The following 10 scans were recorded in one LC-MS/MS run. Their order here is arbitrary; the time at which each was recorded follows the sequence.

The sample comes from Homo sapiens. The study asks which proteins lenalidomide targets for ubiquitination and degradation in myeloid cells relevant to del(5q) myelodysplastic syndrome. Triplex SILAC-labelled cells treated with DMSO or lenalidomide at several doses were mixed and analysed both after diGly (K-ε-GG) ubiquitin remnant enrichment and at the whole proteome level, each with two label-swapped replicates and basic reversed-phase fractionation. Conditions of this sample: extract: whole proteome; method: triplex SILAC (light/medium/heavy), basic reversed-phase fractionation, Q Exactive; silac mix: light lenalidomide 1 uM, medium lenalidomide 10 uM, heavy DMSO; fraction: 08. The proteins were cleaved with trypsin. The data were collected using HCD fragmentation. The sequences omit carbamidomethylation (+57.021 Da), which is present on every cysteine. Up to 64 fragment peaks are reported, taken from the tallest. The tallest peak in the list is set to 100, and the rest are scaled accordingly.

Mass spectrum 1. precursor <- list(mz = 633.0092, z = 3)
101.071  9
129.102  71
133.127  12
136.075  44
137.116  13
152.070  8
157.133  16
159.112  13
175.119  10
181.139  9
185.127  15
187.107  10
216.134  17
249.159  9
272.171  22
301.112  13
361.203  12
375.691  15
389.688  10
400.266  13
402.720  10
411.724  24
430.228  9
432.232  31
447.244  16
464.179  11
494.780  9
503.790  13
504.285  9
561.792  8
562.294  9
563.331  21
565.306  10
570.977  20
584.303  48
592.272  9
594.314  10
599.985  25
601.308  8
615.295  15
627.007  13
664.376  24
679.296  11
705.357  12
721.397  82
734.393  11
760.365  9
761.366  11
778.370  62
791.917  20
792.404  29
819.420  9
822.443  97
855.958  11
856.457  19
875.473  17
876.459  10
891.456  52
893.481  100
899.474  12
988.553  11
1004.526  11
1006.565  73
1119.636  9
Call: VSKDGQYILATGTYKPR [high]
Annotation: y1 175.12, y2 272.17, y3 400.27, y4 563.33, y5 664.38, y6 721.40, y6²⁺ 361.20, y7 822.44, y7²⁺ 411.72, y8 893.48, y8²⁺ 447.24, y9 1006.57, y9²⁺ 503.79, y13²⁺ 734.39, y14²⁺ 791.92, y15²⁺ 855.96, y15³⁺ 570.98, y16²⁺ 899.47, y16³⁺ 599.99, b2 187.11, b4 430.23, b7 778.37, b7²⁺ 389.69, b8 891.46, y7-H2O²⁺ 402.72, y8-H2O 875.47, y8-NH3 876.46, y9-H2O 988.55, y9-H2O²⁺ 494.78, b7-H2O 760.37, a2 159.11, precursor-H2O³⁺ 627.01, int(LA-CO) 157.13, int(LA) 185.13, int(SK) 216.13, int(DGQ) 301.11, int(DGQY) 464.18, imm(Q) 101.07, imm(Y) 136.08, y15²⁺ iso1 856.46
RT (min): 37.7

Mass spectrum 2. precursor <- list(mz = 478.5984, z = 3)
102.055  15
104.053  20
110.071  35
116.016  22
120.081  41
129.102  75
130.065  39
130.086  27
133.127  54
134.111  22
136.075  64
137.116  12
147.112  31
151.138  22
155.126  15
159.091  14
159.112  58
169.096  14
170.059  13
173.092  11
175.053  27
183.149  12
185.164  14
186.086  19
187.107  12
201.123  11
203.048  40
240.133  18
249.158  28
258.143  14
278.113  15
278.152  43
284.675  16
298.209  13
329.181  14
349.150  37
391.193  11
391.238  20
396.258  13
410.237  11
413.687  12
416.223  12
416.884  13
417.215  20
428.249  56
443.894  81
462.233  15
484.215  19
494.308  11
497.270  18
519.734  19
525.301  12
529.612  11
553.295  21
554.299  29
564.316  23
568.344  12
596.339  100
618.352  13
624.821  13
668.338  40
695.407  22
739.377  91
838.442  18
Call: AEKVPAVANYIMK [high]
Annotation: y1 147.11, y2 278.15, y3 391.24, y4 554.30, y5 668.34, y6 739.38, y7 838.44, b3 329.18, b4 428.25, b5 525.30, b6 596.34, b7 695.41, y1-H2O 129.10, y1-NH3 130.09, b4-H2O 410.24, a2 173.09, a6 568.34, int(ANY) 349.15, int(KVPA) 396.26, int(ANYI) 462.23, imm(E) 102.06, imm(M) 104.05, imm(Y) 136.08
RT (min): 53.2

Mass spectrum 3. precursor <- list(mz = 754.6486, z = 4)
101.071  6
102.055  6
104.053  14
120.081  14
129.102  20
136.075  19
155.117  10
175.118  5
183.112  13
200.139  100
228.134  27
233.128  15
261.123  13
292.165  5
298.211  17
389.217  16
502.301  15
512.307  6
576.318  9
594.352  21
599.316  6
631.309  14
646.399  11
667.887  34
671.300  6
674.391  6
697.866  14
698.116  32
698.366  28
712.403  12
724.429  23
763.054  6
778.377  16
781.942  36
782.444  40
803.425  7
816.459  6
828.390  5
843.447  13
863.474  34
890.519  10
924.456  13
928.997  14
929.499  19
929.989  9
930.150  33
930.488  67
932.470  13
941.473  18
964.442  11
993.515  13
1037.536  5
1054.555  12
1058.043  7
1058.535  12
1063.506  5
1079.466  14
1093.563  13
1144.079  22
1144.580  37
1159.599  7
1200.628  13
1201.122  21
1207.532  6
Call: NLPYKITAEEMYDIFGKYGPIRQIR [high]
Annotation: y1 175.12, y10²⁺ 594.35, y11²⁺ 667.89, y12²⁺ 724.43, y13²⁺ 781.94, y14²⁺ 863.47, y15²⁺ 929.00, y16²⁺ 993.52, y17²⁺ 1058.04, y18²⁺ 1093.56, y19²⁺ 1144.08, y19³⁺ 763.05, y20²⁺ 1200.63, y21³⁺ 843.45, y23³⁺ 930.15, y23⁴⁺ 697.87, b2 228.13, b10 1159.60, b5-NH3 599.32, b6-NH3 712.40, a2 200.14, int(PY-CO) 233.13, int(PY) 261.12, int(YK) 292.17, int(PYK) 389.22, int(LPYK) 502.30, imm(Q) 101.07, imm(E) 102.06, imm(M) 104.05, imm(F) 120.08, imm(Y) 136.08, y23⁴⁺ iso1 698.12, y23⁴⁺ iso2 698.37, y13²⁺ iso1 782.44, y15²⁺ iso1 929.50, y23³⁺ iso1 930.49, y19²⁺ iso1 1144.58, y20²⁺ iso1 1201.12
RT (min): 87.1

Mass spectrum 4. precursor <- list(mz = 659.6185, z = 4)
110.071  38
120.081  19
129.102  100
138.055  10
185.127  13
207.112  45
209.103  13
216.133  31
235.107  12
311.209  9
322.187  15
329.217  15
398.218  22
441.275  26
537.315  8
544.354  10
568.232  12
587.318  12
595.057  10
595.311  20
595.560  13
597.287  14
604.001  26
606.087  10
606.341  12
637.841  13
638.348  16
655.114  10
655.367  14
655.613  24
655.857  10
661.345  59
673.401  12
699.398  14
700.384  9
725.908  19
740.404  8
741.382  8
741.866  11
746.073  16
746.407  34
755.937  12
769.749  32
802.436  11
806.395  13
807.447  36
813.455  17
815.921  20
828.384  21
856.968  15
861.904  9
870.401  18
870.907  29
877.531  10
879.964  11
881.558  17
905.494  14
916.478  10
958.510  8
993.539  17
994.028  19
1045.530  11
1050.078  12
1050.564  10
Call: SKIAHLAGVKDQLTKENEELKQR [high]
Annotation: y4 544.35, y5 673.40, y6 802.44, y7 916.48, y8 1045.53, y9²⁺ 587.32, y10²⁺ 637.84, y13²⁺ 815.92, y14²⁺ 879.96, y17²⁺ 993.54, y18²⁺ 1050.08, y18³⁺ 700.38, y19³⁺ 746.07, y20³⁺ 769.75, y21³⁺ 807.45, b2 216.13, b3 329.22, b5 537.32, b9 877.53, b3-H2O 311.21, precursor-H2O⁴⁺ 655.11, precursor-NH3⁴⁺ 655.37, int(IAH) 322.19, imm(H) 110.07, y10²⁺ iso1 638.35, precursor-NH3⁴⁺ iso1 655.61, precursor-NH3⁴⁺ iso2 655.86, y19³⁺ iso1 746.41
RT (min): 37.4

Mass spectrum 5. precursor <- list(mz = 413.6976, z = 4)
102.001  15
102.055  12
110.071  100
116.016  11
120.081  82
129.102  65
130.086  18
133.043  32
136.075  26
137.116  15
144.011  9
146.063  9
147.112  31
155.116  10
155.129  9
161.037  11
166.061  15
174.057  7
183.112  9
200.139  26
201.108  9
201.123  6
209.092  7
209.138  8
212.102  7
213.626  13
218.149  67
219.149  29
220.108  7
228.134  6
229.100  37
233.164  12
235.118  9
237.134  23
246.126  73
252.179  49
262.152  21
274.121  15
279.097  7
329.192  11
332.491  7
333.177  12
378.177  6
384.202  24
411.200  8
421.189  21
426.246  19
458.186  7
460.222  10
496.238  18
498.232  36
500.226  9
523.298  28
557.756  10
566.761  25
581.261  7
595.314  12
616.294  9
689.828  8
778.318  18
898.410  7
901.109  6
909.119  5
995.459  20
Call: CLFVHPNCKYDAK [high]
Annotation: y1 147.11, y2 218.15, y3 333.18, y4 496.24, y7 898.41, y8 995.46, y8²⁺ 498.23, y8³⁺ 332.49, y9²⁺ 566.76, y9³⁺ 378.18, y10²⁺ 616.29, y10³⁺ 411.20, y11²⁺ 689.83, y11³⁺ 460.22, b2 274.12, b3 421.19, y1-H2O 129.10, y1-NH3 130.09, y2-H2O 200.14, y2-NH3 201.12, y9-H2O²⁺ 557.76, a1 133.04, a2 246.13, int(VH-CO) 209.14, int(PN) 212.10, int(HP) 235.12, int(VH) 237.13, int(YD) 279.10, int(FVH) 384.20, int(PNCK) 500.23, int(PNCKYD) 778.32, imm(H) 110.07, imm(F) 120.08, imm(Y) 136.08
RT (min): 31.4

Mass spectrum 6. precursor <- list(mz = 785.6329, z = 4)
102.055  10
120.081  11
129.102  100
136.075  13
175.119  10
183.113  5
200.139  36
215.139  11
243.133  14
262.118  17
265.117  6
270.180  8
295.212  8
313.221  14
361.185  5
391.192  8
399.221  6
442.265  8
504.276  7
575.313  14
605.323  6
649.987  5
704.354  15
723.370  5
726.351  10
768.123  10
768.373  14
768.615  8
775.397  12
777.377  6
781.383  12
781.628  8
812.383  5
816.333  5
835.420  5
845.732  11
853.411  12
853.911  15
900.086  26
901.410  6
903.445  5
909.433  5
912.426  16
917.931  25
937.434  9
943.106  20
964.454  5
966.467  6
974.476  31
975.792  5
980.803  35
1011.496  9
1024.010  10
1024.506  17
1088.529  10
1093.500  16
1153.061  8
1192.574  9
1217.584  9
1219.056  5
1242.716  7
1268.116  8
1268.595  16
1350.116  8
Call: AKLEYTEEEVLEMERKEEQAEAISER [high]
Annotation: y1 175.12, y3 391.19, y4 504.28, y5 575.31, y6 704.35, y7 775.40, y8 903.45, y12²⁺ 723.37, y14²⁺ 853.41, y15²⁺ 917.93, y16²⁺ 974.48, y16³⁺ 649.99, y17²⁺ 1024.01, y18²⁺ 1088.53, y19²⁺ 1153.06, y20²⁺ 1217.58, y21²⁺ 1268.12, y21³⁺ 845.73, y22³⁺ 900.09, y23³⁺ 943.11, y24³⁺ 980.80, b2 200.14, b3 313.22, b4 442.27, b5 605.32, b7 835.42, b8 964.45, b9 1093.50, b10 1192.57, y15-NH3²⁺ 909.43, b2-NH3 183.11, b3-H2O 295.21, precursor-NH3⁴⁺ 781.38, int(LE-CO) 215.14, int(LE) 243.13, int(YT) 265.12, imm(E) 102.06, imm(Y) 136.08, precursor-NH3⁴⁺ iso1 781.63, y14²⁺ iso1 853.91, y17²⁺ iso1 1024.51
RT (min): 59.9

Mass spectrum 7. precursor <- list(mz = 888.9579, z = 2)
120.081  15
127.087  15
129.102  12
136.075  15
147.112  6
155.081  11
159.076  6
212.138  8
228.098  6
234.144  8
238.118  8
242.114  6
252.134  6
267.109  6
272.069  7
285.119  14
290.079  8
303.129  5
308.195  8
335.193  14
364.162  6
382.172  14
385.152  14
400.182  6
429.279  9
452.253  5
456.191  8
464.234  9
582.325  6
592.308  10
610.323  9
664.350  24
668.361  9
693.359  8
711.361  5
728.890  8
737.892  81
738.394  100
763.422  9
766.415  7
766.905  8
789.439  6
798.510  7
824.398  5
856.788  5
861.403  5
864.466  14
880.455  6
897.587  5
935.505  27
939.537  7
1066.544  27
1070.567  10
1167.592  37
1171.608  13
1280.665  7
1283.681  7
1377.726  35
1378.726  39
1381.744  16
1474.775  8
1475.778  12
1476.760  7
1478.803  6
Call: GTSGPPLTMATVSLETSK [high]
Annotation: y1 147.11, y2 234.14, y3 335.19, y4 464.23, y6 664.35, y7 763.42, y8 864.47, y9 935.51, y10 1066.54, y11 1167.59, y12 1280.67, y13 1377.73, y14 1474.78, y14²⁺ 737.89, b2 159.08, b4 303.13, b5 400.18, b7 610.32, b8 711.36, y1-H2O 129.10, y14-H2O²⁺ 728.89, b3-H2O 228.10, b4-H2O 285.12, b5-H2O 382.17, b7-H2O 592.31, b8-H2O 693.36, b9-H2O 824.40, a7 582.33, int(GP-CO) 127.09, int(GP) 155.08, int(SGP) 242.11, int(GPP) 252.13, int(PPL) 308.20, y14²⁺ iso1 738.39, y13 iso1 1378.73, y14 iso1 1475.78
RT (min): 65.6

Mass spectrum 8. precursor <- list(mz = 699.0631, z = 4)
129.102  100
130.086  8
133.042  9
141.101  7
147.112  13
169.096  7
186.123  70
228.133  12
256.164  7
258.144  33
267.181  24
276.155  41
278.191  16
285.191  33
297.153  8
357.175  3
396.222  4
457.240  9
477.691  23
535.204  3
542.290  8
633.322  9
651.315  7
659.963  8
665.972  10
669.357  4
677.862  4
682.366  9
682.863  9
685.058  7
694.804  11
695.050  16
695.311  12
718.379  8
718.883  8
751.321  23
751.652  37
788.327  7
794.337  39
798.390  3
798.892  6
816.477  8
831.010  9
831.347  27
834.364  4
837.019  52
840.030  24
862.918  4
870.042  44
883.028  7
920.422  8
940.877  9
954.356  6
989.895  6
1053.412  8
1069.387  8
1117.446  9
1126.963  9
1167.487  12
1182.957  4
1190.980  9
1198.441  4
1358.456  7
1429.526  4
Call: GKVQEGSARPPSAVACEDCSCRDEK [high]
Annotation: y1 147.11, y2 276.16, y6 794.34, y7 954.36, y7²⁺ 477.69, y8 1069.39, y8²⁺ 535.20, y9 1198.44, y10 1358.46, y11 1429.53, y16²⁺ 940.88, y20³⁺ 751.32, y21²⁺ 1190.98, y22³⁺ 837.02, y23³⁺ 870.04, b2 186.12, b3 285.19, b5 542.29, b9²⁺ 457.24, b13²⁺ 633.32, b14²⁺ 682.86, b15²⁺ 718.38, b16²⁺ 798.39, b17²⁺ 862.92, b18²⁺ 920.42, b23³⁺ 840.03, b24³⁺ 883.03, y1-H2O 129.10, y1-NH3 130.09, y2-H2O 258.14, y20-H2O²⁺ 1117.45, b2-NH3 169.10, b3-H2O 267.18, b4-NH3 396.22, precursor-NH3⁴⁺ 694.80, int(VQ) 228.13, int(VQE) 357.18, imm(C(cam)) 133.04, precursor-NH3⁴⁺ iso1 695.05, b15²⁺ iso1 718.88, y20³⁺ iso1 751.65, b16²⁺ iso1 798.89
RT (min): 20.6

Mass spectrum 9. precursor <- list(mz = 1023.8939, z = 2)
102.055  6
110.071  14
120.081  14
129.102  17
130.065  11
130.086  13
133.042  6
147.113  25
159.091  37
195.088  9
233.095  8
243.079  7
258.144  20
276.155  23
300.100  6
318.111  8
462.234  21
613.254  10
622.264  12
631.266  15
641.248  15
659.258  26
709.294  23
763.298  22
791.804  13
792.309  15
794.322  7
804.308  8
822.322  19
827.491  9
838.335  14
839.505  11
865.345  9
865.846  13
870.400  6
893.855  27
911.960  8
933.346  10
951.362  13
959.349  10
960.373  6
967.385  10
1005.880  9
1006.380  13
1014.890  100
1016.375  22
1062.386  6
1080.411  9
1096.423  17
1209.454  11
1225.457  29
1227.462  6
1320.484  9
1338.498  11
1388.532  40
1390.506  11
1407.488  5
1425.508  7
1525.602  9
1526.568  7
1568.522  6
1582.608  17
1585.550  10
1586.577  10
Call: EMGFGHYEEEESCWEK [high]
Annotation: y1 147.11, y2 276.16, y3 462.23, y4 622.26, y5 709.29, y6 838.34, y7 967.39, y8 1096.42, y9 1225.46, y10 1388.53, y11 1525.60, y11²⁺ 763.30, y12 1582.61, y12²⁺ 791.80, y13²⁺ 865.35, y14²⁺ 893.86, b3 318.11, b6 659.26, b7 822.32, b8 951.36, b9 1080.41, b10 1209.45, b11 1338.50, b12 1425.51, b13 1585.55, y1-H2O 129.10, y1-NH3 130.09, y2-H2O 258.14, b2-H2O 243.08, b3-H2O 300.10, b6-H2O 641.25, b7-H2O 804.31, b8-H2O 933.35, b9-H2O 1062.39, b11-H2O 1320.48, a1 102.06, a2 233.10, a6 631.27, a7 794.32, precursor-H2O²⁺ 1014.89, int(GH) 195.09, imm(H) 110.07, imm(F) 120.08, imm(C(cam)) 133.04, imm(W) 159.09, y12²⁺ iso1 792.31, y13²⁺ iso1 865.85
RT (min): 51.8

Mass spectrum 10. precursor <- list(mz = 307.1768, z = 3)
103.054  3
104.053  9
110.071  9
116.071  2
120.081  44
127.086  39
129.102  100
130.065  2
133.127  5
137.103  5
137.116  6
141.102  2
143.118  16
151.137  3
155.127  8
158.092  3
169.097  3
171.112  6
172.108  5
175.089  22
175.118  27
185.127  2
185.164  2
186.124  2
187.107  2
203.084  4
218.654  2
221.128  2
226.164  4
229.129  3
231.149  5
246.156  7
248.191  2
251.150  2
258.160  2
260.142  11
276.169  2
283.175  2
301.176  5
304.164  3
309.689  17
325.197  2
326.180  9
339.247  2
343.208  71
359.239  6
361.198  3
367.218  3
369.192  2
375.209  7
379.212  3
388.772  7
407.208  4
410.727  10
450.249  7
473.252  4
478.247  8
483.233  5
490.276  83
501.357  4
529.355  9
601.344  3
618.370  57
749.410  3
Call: VAMKFPAR [high]
Annotation: y1 175.12, y2 246.16, y3 343.21, y3²⁺ 172.11, y4 490.28, y5 618.37, y5²⁺ 309.69, y6 749.41, y6²⁺ 375.21, y7²⁺ 410.73, b2 171.11, y1-NH3 158.09, y2-NH3 229.13, y3-H2O 325.20, y3-NH3 326.18, y4-NH3 473.25, y5-NH3 601.34, a2 143.12, precursor-H2O³⁺ 301.18, int(PA-CO) 141.10, int(PA) 169.10, int(AM-CO) 175.09, int(AM) 203.08, int(MK) 260.14, int(KF) 276.17, int(MKF) 407.21, int(AMKF) 478.25, imm(M) 104.05, imm(F) 120.08
RT (min): 30.9